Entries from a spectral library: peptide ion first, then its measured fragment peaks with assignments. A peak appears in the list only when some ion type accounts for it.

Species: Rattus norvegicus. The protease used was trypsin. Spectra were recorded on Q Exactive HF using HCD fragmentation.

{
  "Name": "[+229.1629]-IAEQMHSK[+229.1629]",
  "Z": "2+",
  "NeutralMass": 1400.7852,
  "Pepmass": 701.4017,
  "peak_list": [[110.072, 11, "imm. H"], [230.171, 100, "intact tag"], [315.260, 30, "a(1)"], [343.255, 55, "b(1)"], [376.278, 27, "y(1)"], [414.291, 19, "b(2)"], [463.308, 45, "y(2)"], [515.339, 7, "a(3)"], [530.279, 8, "y(7) 2+"], [543.335, 26, "b(3)"], [600.369, 33, "y(3)"], [671.393, 39, "b(4)"], [692.397, 29, "precursor-H2O 2+"], [692.893, 35, "precursor-NH3 2+"], [731.409, 18, "y(4)"], [802.434, 26, "b(5)"], [859.473, 16, "y(5)"], [939.496, 20, "b(6)"], [988.509, 9, "y(6)"], [1026.522, 14, "b(7)"], [1059.557, 40, "y(7)"]]
}
Posterior probability: 99%

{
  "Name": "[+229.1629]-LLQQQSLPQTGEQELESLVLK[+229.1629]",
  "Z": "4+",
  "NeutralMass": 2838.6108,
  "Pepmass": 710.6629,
  "peak_list": [[101.072, 10, "imm. Q"], [226.119, 11, "PQ internal"], [230.171, 17, "intact tag"], [327.168, 6, "PQT internal"], [343.255, 9, "b(1)"], [376.276, 100, "y(1)"], [456.339, 12, "b(2)"], [489.361, 88, "y(2)"], [513.233, 6, "PQTGE internal"], [584.398, 23, "b(3)"], [588.430, 41, "y(3)"], [712.459, 19, "b(4)"], [788.554, 11, "y(5)"], [840.518, 7, "b(5)"], [900.500, 12, "y(14) 2+"], [909.539, 18, "b(6)-H2O"], [917.596, 7, "y(6)"], [927.550, 21, "b(6)"], [1022.618, 7, "b(7)-H2O"], [1040.637, 25, "b(7)"]]
}
Posterior probability: 99%